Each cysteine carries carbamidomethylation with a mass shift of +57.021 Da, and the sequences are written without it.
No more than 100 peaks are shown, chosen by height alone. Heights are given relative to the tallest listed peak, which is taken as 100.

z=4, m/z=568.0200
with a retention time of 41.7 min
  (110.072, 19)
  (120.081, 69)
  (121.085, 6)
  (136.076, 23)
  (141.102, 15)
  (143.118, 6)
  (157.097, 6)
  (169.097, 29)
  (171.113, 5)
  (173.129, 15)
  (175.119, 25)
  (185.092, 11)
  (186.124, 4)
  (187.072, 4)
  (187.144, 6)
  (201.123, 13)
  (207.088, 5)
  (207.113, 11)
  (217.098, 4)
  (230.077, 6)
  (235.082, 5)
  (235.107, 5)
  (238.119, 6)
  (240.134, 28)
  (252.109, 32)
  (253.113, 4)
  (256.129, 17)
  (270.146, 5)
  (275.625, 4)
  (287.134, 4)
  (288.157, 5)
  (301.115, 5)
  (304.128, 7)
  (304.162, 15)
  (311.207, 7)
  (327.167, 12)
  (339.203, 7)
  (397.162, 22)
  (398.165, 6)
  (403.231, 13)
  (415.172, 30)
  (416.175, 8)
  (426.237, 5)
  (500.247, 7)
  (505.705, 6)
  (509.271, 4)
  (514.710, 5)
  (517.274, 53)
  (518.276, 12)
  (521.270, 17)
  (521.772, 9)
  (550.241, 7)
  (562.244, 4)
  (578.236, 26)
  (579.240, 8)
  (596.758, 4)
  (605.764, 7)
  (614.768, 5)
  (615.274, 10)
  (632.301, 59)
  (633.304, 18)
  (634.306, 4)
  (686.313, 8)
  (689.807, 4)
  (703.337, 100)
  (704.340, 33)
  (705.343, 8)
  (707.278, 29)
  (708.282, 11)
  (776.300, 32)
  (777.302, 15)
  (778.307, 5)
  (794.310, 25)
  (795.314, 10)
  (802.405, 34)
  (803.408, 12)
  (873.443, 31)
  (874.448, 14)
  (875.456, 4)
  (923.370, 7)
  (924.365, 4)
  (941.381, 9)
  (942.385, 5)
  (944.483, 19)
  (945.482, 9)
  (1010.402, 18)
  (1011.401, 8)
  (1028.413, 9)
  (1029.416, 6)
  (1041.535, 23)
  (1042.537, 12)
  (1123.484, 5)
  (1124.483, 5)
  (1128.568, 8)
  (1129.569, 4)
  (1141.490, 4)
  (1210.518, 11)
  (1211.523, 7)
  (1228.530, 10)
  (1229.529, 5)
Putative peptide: HNYYESFSLSPAAVADNVER, firm, 99%
Modified residues: none | Elemental formula: C100H145N27O34 | From protein: Bifunctional arginine demethylase and lysyl-hydroxylase JMJD6 (JMJD6, Q6NYC1) | Position in protein: 29-48 | Protein's organism: Homo sapiens | Order not fixed by the main ion series: H1-N2
Marked peaks:
703.337	y6
120.081	immonium F
632.301	y5
517.274	y4
802.405	y7
704.340	y6 isotope
776.300	b6-H2O
252.109	b2
873.443	y8
415.172	b3
707.278	b5
169.097	int PA
240.134	int PAA
578.236	b4
794.310	b6
175.119	y1
1041.535	y10
136.076	immonium Y
397.162	b3-H2O
110.072	immonium H
944.483	y9
633.304	y5 isotope
1010.402	b8-H2O
521.270	y10(2+)
256.129	int SPA
141.102	int PA-CO
777.302	b6-H2O isotope
173.129	int SL-CO
304.162	y2
874.448	y8 isotope
201.123	int SL
403.231	y3
518.276	y4 isotope
327.167	int SPAA
803.408	y7 isotope
1042.537	y10 isotope
708.282	b5 isotope
1210.518	b10-H2O
207.113	int SF-CO
185.092	int SP
795.314	b6 isotope
615.274	y5-NH3
1228.530	b10
521.772	y10(2+) isotope
1028.413	b8
941.381	b7
945.482	y9 isotope
1011.401	b8-H2O isotope
686.313	y6-NH3
579.240	b4 isotope
705.343	y6 2nd isotope
416.175	b3 isotope
1128.568	y11
1211.523	b10-H2O isotope
923.370	b7-H2O
500.247	y4-NH3
339.203	int PAAV
550.241	a4
605.764	b10-H2O(2+)
505.705	b8-H2O(2+)
157.097	int SP-CO
143.118	int AV-CO
238.119	int SPA-H2O
230.077	int DN
398.165	b3-H2O isotope
1029.416	b8 isotope
121.085	immonium F isotope
235.107	int SF
235.082	b2-NH3
514.710	b8(2+)
1229.529	b10 isotope
942.385	b7 isotope
270.146	int SLS-H2O
171.113	int AV
778.307	b6-H2O 2nd isotope
288.157	int SLS
301.115	int ADN
1123.484	b9-H2O
1124.483	b9-H2O isotope
614.768	b10(2+)
875.456	y8 2nd isotope
287.134	y2-NH3
1129.569	y11 isotope
1141.490	b9
253.113	b2 isotope
634.306	y5 2nd isotope
217.098	int SF-H2O
689.807	b12-H2O(2+)
187.072	int AD
562.244	b9-H2O(2+)

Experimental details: Sample origin: Homo sapiens. The proteins underwent trypsin digestion. Fragmentation type: HCD.